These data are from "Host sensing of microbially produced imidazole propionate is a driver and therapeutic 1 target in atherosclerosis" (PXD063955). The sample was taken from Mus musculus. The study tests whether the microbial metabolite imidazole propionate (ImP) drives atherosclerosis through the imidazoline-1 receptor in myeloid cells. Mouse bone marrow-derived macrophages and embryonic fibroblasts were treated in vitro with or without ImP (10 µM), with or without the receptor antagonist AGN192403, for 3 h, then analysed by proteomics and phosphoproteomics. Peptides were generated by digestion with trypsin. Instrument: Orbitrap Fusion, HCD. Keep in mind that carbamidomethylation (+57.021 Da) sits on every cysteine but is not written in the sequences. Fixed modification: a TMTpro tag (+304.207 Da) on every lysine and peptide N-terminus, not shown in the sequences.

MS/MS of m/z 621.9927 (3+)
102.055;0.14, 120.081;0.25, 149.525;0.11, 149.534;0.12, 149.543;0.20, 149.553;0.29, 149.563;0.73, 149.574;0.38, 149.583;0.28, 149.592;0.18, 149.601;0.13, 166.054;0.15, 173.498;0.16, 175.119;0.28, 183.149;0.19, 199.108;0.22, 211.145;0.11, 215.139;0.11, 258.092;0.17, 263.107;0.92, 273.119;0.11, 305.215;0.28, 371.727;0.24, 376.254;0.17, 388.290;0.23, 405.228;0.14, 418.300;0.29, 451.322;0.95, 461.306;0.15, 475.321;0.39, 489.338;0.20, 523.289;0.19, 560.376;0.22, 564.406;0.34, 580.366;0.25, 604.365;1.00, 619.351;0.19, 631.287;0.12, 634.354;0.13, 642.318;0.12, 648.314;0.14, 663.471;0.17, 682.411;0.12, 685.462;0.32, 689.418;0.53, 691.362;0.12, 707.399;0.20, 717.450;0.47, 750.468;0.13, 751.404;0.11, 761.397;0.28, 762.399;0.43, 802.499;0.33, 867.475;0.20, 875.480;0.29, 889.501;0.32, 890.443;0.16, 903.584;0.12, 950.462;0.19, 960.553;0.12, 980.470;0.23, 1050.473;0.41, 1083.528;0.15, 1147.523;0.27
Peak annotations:
y1: 175.119
y3: 405.228
y5: 648.314
y6: 761.397
y7: 890.443
y8: 1050.473
y9: 1147.523
b1: 418.300
b2: 489.338
b3: 604.365
b4: 717.450
y5-NH3: 631.287
imm(E): 102.055
whole tag: 305.215
Interpretation: LADLPCELQDMVR (0.99)
Modified residues: only the fixed ones | Molecular formula: C73[13C]7H135N19[15N]2O25S2 | Theoretical neutral mass: 1862.9555 Da | Bond coverage: 10 of 12 | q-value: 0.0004 | Protein match: Tight junction-associated protein 1 (Tjap1, Q9DCD5) | Protein positions: 191-203 | Organism: Mus musculus | Neutral mass: 1862.956 Da | Residues the ladder does not order: Q9-D10, M11-V12